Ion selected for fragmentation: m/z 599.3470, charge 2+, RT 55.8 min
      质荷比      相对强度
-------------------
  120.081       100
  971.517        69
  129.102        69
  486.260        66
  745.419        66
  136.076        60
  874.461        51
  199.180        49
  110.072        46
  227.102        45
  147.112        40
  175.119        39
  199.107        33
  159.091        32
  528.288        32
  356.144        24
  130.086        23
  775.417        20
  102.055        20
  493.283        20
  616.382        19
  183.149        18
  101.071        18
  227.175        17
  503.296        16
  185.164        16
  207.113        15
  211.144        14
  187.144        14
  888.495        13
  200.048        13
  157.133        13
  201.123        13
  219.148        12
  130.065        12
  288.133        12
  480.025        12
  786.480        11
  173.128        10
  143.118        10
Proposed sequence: ILPEEITNLR
P(correct): 0.99
Mods: none
Elemental formula: C53H92N14O17
Precursor mass error: +2.5 ppm
Protein match: Leucine-rich repeat-containing protein 40 (LRRC40, Q9H9A6)
Position in protein: 142-151
Protein's organism: Homo sapiens
Order taken from the database: T7-L9
Fragment assignments: imm(E) 102.055, y1 175.119, a2 199.180, b2 227.175, internal PEE 356.144, y8++ 486.260, y4 503.296, y5 616.382, y6 745.419, y7 874.461, y8 971.517

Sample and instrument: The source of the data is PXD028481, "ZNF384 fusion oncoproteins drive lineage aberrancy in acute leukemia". The material is from Homo sapiens. Sample details: extract: RIME chromatin immunoprecipitation. The proteins underwent trypsin digestion. Data were collected with HCD fragmentation on Q Exactive.